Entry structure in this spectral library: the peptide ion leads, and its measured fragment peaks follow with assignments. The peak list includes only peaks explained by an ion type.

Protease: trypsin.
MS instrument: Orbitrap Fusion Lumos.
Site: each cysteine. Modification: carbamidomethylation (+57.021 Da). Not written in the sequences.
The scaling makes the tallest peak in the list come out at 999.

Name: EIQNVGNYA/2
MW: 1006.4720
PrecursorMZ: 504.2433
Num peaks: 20
102.055 39 a1
136.076 999 imm(Y)
172.072 70 int. GN
214.119 60 int. NV
215.139 204 a2
225.123 95 b2-H2O
242.150 35 int. IQ
243.109 128 int. QN
253.118 197 y2
335.136 38 int. GNY
342.179 56 int. QNV
353.182 190 b3-H2O
371.193 72 b3
407.159 42 y4-NH3
467.227 107 b4-H2O
468.215 54 b4-NH3
485.237 129 b4
566.297 121 b5-H2O
567.288 47 b5-NH3
584.305 127 b5
Match probability: 0.95

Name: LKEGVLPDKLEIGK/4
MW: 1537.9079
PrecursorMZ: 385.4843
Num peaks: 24
147.112 376 y1
186.124 156 y2-H2O
204.134 626 y2
242.186 164 b2
268.130 139 int. EGV-H2O
286.140 227 int. EGV
300.514 173 y8 3+
317.218 410 y3
341.182 182 int. PDK
371.227 149 b3
401.737 106 y7 2+
411.222 131 b4-NH3
414.234 338 int. KEGV
428.249 176 b4
446.262 312 y4
454.265 148 int. LPDK
486.254 188 int. DKLE
499.319 198 a5
527.317 625 b5
559.345 525 y5
583.306 181 int. PDKLE
687.436 461 y6
802.464 999 y7
899.514 796 y8
Match probability: 0.99

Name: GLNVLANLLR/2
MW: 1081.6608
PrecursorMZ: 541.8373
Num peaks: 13
143.118 222 a2
171.113 146 b2
175.119 182 y1
186.124 95 int. NV-CO
213.159 50 int. VL
214.118 54 int. NV
285.155 281 b3
341.216 61 int. NLL
515.327 121 y4
586.366 781 y5
699.449 999 y6
895.539 90 y8-NH3
912.553 352 y8
Match probability: 0.99

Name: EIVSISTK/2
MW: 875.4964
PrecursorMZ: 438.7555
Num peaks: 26
102.055 65 a1
129.102 251 y1-H2O
130.086 105 y1-NH3
147.112 267 y1
159.113 48 int. VS-CO
169.097 31 int. VS-H2O
173.128 83 int. SI-CO
183.113 48 int. SI-H2O
187.108 109 int. VS
189.088 29 int. ST
201.124 280 int. SI
215.139 635 a2
225.124 57 b2-H2O
230.151 41 y2-H2O
243.134 98 b2
248.161 243 y2
270.146 33 int. SIS-H2O
288.156 32 int. SIS
317.184 40 y3-H2O
324.193 31 b3-H2O
335.194 587 y3
448.279 228 y4
517.303 42 y5-H2O
535.311 999 y5
616.367 36 y6-H2O
634.382 586 y6
Match probability: 0.99

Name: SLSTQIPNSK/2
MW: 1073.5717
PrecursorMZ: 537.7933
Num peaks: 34
129.102 148 y1-H2O
130.086 32 y1-NH3
147.112 71 y1
161.092 26 int. ST-CO
171.077 35 int. ST-H2O
173.128 815 a2
189.087 39 int. ST
201.123 251 b2
212.103 63 int. PN
230.114 39 int. TQ
234.145 78 y2
242.150 24 int. QI
270.145 38 b3-H2O
281.125 31 int. PNS-H2O
288.155 31 b3
299.135 134 int. PNS
317.146 100 int. STQ
331.162 19 y3-NH3
348.188 44 y3
371.193 17 b4-H2O
412.218 19 int. IPNS
427.230 56 y4-H2O
428.215 87 y4-NH3
430.230 30 int. LSTQ
445.241 999 y4
499.254 31 b5-H2O
540.311 29 y5-H2O
558.325 184 y5
668.371 71 y6-H2O
669.355 79 y6-NH3
686.382 75 y6
787.430 105 y7
856.444 25 y8-H2O
874.463 426 y8
Match probability: 0.99

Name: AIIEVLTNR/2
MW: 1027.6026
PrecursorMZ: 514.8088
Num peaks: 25
102.055 22 imm(E)
157.134 474 a2
175.119 114 y1
185.129 318 b2
185.165 161 int. VL-CO
201.124 30 int. EV-CO
213.160 39 int. VL
215.140 130 int. LT
216.098 21 int. TN
229.120 28 int. EV
243.135 212 int. IE
272.136 29 y2-NH3
289.163 32 y2
298.213 63 b3
342.204 61 int. IEV
373.184 43 y3-NH3
390.211 160 y3
427.257 36 b4
486.267 34 y4-NH3
503.295 371 y4
602.363 754 y5
713.394 94 y6-H2O
731.404 999 y6
827.463 40 y7-NH3
844.490 954 y7
Match probability: 0.99